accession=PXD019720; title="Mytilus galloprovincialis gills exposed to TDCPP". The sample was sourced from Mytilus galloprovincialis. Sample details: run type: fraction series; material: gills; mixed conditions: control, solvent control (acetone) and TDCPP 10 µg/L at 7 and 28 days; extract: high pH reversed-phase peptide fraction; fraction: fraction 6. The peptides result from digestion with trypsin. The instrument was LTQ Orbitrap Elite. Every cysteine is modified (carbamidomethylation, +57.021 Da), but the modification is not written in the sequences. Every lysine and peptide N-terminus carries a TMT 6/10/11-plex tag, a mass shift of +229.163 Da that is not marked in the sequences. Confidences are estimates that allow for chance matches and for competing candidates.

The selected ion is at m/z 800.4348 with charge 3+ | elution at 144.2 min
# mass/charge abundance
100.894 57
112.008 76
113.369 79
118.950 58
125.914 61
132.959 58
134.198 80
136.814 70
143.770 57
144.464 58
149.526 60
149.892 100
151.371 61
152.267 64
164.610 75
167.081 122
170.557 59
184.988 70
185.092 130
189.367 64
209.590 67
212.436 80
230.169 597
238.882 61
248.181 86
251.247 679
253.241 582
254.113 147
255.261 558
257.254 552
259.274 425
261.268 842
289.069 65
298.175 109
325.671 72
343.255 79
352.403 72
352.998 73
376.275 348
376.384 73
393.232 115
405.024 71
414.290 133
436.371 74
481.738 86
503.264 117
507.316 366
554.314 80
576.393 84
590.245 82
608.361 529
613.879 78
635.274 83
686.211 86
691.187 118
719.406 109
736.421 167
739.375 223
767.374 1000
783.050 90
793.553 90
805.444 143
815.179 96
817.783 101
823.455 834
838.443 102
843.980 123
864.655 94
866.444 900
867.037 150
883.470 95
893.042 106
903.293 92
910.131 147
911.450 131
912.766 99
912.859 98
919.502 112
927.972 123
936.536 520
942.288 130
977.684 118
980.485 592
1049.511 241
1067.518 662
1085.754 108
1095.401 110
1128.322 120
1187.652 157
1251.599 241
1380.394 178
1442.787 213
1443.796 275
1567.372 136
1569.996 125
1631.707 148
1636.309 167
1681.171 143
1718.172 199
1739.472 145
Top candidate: YTGSEVNSPSLVISQTMK (0.99)
Molecular formula: C99[13C]8H177N23[15N]2O34S
Calculated monoisotopic mass: 2398.2820 Da
Mass error: +0.3 ppm
Residues whose order the peaks leave open: T2-E5, P9-S10, L11-V12
What each peak is:
- y(1), 376.275
- y(2), 507.316
- y(3), 608.361
- y(4), 736.421
- y(5), 823.455
- y(6), 936.536
- b(1), 393.232
- b(5), 767.374
- b(6), 866.444
- b(7), 980.485
- b(8), 1067.518
- b(10), 1251.599
- y(5)-H2O, 805.444
- y(6)-NH3, 919.502
- b(8)-H2O, 1049.511
- a(5), 739.375
- PSL internal, 298.175
- tag ion, 230.169